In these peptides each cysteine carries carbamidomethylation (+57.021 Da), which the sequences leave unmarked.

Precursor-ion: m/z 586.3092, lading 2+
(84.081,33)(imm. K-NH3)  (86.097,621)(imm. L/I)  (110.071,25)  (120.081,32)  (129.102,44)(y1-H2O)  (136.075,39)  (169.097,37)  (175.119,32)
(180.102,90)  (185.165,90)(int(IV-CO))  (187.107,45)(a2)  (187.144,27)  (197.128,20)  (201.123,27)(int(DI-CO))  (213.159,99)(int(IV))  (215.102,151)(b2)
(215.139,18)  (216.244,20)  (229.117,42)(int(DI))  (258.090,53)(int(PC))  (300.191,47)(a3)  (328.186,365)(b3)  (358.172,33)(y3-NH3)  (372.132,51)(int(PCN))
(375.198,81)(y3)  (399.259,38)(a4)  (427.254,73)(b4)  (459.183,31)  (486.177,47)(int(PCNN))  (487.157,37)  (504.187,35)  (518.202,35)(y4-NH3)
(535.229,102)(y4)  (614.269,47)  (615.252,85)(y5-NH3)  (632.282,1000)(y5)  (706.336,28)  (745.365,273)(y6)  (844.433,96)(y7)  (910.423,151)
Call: VDIVIPCNNK 99%
Formula: C50H86N14O16S
Mass error: -2.4 ppm
Explained intensity: 84%
Bonds covered: 6 of 9
Organism: Schistosoma mansoni
Observed mass: 1170.604 Da
Order taken from the database: V1-D2, N8-K10

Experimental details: This one is from Schistosoma mansoni. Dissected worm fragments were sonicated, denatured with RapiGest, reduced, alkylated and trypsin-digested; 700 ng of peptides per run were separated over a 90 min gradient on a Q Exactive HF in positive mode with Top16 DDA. Sample conditions: material: esophageal fragment of adult worm; time: adult, 45 days after mouse infection. Digested with trypsin. Spectra from Q Exactive HF.